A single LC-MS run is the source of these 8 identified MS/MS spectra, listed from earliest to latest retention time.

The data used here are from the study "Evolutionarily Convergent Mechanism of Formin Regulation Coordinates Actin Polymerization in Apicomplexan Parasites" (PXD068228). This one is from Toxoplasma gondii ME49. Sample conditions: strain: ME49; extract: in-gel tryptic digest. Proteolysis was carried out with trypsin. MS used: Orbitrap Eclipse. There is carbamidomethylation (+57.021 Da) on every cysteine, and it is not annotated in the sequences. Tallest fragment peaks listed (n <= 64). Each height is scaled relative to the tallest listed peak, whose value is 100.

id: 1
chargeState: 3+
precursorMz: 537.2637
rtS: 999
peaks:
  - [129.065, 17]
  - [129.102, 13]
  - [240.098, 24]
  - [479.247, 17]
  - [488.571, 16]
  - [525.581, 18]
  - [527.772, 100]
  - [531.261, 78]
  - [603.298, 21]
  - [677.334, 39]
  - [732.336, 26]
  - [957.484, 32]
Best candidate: QQANNPPKEAEMPR
Confidence: very likely
Peaks accounted for:
603.298: y5
732.336: y6
957.484: y8
479.247: y8++
527.772: y9++
677.334: y12++
240.098: b2-NH3
531.261: prec-H2O+++

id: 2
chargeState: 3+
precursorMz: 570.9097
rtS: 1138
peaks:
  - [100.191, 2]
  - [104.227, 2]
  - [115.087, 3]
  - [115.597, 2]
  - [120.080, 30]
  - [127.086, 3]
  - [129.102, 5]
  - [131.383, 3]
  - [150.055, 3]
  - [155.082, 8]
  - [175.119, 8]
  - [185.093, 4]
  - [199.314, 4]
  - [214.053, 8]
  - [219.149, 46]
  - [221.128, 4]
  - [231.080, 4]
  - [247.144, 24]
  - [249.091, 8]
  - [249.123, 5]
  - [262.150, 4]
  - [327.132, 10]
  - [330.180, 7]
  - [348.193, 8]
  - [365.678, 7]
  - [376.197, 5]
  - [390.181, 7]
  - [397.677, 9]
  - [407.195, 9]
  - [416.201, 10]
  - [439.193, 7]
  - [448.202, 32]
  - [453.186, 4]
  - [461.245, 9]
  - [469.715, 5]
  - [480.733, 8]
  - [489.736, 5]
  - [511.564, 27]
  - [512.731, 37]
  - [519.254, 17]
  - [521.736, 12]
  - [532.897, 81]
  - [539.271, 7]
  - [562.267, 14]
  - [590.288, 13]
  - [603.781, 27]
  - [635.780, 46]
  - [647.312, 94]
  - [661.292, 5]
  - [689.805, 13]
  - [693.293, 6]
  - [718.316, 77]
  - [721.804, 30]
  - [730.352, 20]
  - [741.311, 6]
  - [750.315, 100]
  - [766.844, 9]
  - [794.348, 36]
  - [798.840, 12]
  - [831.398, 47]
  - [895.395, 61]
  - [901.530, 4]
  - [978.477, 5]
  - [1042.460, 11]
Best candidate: GGPGGDFRDDEM(ox)SAQR
Confidence: very likely
Peaks accounted for:
175.119: y1
461.245: y4
635.780: y10++
693.293: y11++
721.804: y12++
750.315: y13++
798.840: y14++
532.897: y14+++
603.781: y10-CH4SO++
661.292: y11-CH4SO++
689.805: y12-CH4SO++
718.316: y13-CH4SO++
741.311: y13-H2O++
766.844: y14-CH4SO++
327.132: int(PGGD)
120.080: immonium F

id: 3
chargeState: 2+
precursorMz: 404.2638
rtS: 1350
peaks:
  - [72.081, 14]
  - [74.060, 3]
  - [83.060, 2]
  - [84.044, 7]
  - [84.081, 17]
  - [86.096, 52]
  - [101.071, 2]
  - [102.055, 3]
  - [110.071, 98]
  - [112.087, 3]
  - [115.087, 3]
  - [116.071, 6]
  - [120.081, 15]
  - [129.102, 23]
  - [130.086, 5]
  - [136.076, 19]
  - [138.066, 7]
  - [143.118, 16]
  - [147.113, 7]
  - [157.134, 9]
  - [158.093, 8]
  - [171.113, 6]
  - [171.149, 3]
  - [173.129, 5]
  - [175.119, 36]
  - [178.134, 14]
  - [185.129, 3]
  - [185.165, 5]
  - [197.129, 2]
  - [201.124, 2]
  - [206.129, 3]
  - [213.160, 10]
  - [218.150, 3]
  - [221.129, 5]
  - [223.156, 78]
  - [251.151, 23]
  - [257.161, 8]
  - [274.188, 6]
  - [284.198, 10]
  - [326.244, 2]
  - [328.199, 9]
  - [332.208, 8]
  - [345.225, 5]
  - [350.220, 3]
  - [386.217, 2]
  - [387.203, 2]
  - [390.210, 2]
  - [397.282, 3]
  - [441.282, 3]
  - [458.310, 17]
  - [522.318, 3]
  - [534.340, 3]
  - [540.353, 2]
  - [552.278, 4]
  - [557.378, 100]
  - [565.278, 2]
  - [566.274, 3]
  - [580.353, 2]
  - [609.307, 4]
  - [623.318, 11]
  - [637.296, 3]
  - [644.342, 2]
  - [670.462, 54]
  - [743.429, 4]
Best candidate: HIVLAVR
Confidence: near certain
Peaks accounted for:
175.119: y1
274.188: y2
345.225: y3
458.310: y4
557.378: y5
670.462: y6
251.151: b2
350.220: b3
534.340: b5
158.093: y1-NH3
257.161: y2-NH3
328.199: y3-NH3
441.282: y4-NH3
540.353: y5-NH3
332.208: b3-H2O
223.156: a2
143.118: int(AV-CO)
157.134: int(LA-CO)
171.113: int(AV)
185.129: int(LA)
185.165: int(IV-CO)
213.160: int(IV)
284.198: int(VLA)
326.244: int(IVL)
397.282: int(IVLA)
72.081: immonium V
86.096: immonium L/I
110.071: immonium H
112.087: immonium R-NH3

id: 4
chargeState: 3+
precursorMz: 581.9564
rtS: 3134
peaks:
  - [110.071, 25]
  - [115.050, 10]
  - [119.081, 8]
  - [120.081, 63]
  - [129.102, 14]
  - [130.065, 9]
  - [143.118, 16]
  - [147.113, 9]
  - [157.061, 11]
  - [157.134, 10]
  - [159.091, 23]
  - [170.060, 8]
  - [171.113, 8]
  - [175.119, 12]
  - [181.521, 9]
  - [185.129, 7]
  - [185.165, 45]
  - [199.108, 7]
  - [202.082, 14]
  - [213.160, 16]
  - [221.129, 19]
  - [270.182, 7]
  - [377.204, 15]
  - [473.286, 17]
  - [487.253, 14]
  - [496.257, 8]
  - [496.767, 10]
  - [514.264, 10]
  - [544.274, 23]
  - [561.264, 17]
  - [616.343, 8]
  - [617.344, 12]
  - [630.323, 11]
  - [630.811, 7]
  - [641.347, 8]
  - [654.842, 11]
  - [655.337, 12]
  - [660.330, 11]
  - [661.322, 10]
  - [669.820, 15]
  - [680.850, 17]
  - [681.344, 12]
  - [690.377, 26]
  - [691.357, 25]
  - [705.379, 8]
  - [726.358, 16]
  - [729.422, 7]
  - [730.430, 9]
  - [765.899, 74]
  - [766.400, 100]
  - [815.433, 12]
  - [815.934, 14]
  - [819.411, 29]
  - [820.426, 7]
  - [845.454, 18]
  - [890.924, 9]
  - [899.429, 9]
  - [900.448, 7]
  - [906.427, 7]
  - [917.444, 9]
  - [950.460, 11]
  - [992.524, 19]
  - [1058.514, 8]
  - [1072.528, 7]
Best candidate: VLAPAEGEASGAFGPGGEK
Confidence: very likely
Peaks accounted for:
147.113: y1
487.253: y5
544.274: y6
906.427: y10
213.160: b2
129.102: y1-H2O
820.426: b9-H2O
185.165: a2
120.081: immonium F

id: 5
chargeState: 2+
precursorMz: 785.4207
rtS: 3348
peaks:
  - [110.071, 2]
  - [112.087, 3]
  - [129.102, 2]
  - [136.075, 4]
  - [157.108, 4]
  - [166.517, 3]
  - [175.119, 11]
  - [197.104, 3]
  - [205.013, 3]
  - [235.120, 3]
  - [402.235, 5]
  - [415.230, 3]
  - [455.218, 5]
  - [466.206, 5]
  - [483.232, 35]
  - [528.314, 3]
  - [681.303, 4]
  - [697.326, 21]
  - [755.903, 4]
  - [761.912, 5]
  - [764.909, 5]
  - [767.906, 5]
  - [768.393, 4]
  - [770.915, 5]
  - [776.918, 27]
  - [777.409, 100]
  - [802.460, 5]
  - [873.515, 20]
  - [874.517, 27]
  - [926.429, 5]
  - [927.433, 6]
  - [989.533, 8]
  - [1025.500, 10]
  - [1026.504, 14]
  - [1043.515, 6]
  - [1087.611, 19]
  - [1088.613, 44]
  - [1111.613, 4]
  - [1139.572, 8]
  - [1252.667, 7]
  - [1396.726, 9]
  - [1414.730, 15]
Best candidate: RGGPDVDASAVILGSR
Confidence: very likely
Peaks accounted for:
175.119: y1
873.515: y9
1087.611: y11
483.232: b5
697.326: b7
926.429: b10
1025.500: b11
157.108: y1-H2O
415.230: y4-NH3
528.314: y5-NH3
197.104: b2-NH3
466.206: b5-NH3
112.087: immonium R-NH3
927.433: b10 isotope

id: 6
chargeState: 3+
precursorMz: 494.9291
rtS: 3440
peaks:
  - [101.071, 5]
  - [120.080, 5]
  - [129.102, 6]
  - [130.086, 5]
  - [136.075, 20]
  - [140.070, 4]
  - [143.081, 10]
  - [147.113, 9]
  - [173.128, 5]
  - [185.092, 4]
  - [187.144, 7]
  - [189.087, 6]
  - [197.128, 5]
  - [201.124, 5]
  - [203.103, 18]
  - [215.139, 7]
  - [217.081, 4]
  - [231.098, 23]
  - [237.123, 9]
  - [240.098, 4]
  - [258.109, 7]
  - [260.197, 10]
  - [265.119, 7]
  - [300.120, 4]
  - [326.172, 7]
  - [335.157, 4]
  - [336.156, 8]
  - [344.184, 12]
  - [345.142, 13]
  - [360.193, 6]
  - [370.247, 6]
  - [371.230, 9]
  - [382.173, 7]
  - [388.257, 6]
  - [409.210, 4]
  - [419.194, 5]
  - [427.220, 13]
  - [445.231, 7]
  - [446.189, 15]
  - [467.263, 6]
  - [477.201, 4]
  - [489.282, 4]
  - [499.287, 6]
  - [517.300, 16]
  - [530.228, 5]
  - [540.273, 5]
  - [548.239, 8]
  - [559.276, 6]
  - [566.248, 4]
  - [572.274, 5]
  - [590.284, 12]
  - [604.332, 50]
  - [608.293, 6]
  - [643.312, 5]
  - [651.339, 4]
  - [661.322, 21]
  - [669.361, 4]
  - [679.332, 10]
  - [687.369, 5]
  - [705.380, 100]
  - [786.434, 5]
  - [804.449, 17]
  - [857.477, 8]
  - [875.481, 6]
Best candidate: TELTYAVTSEQIK
Confidence: near certain
Peaks accounted for:
147.113: y1
260.197: y2
388.257: y3
517.300: y4
604.332: y5
705.380: y6
804.449: y7
875.481: y8
231.098: b2
344.184: b3
445.231: b4
608.293: b5
679.332: b6
129.102: y1-H2O
130.086: y1-NH3
370.247: y3-H2O
371.230: y3-NH3
499.287: y4-H2O
687.369: y6-H2O
786.434: y7-H2O
857.477: y8-H2O
326.172: b3-H2O
427.220: b4-H2O
590.284: b5-H2O
661.322: b6-H2O
203.103: a2
651.339: a6
173.128: int(VT-CO)
187.144: int(LT-CO)
189.087: int(TS)
197.128: int(LT-H2O)
201.124: int(VT)
215.139: int(LT)
217.081: int(SE)
237.123: int(TY-CO)
240.098: int(EQ-H2O)
258.109: int(EQ)
265.119: int(TY)
336.156: int(TYA)
345.142: int(SEQ)
446.189: int(TSEQ)
101.071: immonium Q
136.075: immonium Y

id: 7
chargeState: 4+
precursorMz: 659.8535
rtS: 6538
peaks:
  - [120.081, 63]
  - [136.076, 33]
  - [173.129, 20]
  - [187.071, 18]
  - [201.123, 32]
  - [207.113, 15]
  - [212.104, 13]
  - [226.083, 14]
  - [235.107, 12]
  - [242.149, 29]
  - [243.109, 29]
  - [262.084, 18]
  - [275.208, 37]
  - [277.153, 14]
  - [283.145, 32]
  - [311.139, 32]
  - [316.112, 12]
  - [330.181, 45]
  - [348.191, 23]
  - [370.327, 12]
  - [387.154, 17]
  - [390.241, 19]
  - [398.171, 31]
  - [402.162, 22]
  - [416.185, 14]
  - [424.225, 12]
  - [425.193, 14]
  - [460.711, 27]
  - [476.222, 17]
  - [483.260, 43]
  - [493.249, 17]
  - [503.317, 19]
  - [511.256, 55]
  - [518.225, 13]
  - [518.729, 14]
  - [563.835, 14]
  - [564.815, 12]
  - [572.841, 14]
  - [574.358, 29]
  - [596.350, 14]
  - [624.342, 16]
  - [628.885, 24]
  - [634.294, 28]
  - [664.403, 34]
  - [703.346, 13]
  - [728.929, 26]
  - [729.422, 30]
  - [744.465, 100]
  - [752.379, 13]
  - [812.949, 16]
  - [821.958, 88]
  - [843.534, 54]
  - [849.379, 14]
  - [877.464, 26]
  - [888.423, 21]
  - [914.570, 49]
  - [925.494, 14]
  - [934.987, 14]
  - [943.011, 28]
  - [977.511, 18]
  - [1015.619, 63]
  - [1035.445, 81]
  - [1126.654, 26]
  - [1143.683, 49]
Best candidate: ISFYIQNQGEEALQTAVGLALDKK
Confidence: near certain
Peaks accounted for:
275.208: y2
390.241: y3
503.317: y4
574.358: y5
744.465: y7
843.534: y8
914.570: y9
1015.619: y10
1143.683: y11
628.885: y12++
664.403: y13++
728.929: y14++
821.958: y16++
943.011: y18++
201.123: b2
348.191: b3
511.256: b4
624.342: b5
1126.654: y11-NH3
563.835: y11-NH3++
812.949: y16-H2O++
330.181: b3-H2O
493.249: b4-H2O
173.129: a2
483.260: a4
596.350: a5
187.071: int(GE)
207.113: int(SF-CO)
235.107: int(SF)
242.149: int(IQ)
243.109: int(QN)
277.153: int(YI)
283.145: int(FY-CO)
311.139: int(FY)
387.154: int(GEEA)
398.171: int(SFY)
424.225: int(FYI)
120.081: immonium F
136.076: immonium Y

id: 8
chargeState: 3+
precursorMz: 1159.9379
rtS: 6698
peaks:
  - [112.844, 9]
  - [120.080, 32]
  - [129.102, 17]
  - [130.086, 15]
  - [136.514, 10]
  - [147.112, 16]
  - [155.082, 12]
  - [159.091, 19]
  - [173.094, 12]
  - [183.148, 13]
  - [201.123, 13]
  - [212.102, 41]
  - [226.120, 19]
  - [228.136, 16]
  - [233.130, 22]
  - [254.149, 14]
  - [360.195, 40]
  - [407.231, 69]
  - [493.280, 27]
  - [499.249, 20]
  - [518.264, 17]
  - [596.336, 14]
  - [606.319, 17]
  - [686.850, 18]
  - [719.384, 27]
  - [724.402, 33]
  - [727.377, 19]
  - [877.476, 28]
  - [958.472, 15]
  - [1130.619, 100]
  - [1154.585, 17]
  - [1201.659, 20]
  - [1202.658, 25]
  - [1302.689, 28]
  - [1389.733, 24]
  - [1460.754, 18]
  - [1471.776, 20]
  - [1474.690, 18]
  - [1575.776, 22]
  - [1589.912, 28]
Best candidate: SFPNPIASLSSAAEVQAFLSASTAPGVSALAQPYK
Confidence: very likely
Peaks accounted for:
147.112: y1
407.231: y3
606.319: y5
877.476: y8
1130.619: y11
1201.659: y12
1302.689: y13
1389.733: y14
1460.754: y15
727.377: b7
129.102: y1-H2O
130.086: y1-NH3
518.264: y4-NH3
686.850: y14-NH3++
1154.585: b12-H2O
155.082: int(PG)
201.123: int(SL)
212.102: int(PN)
226.120: int(QP)
228.136: int(VQ)
254.149: int(PGV)
493.280: int(PNPIA)
120.080: immonium F
1202.658: y12 isotope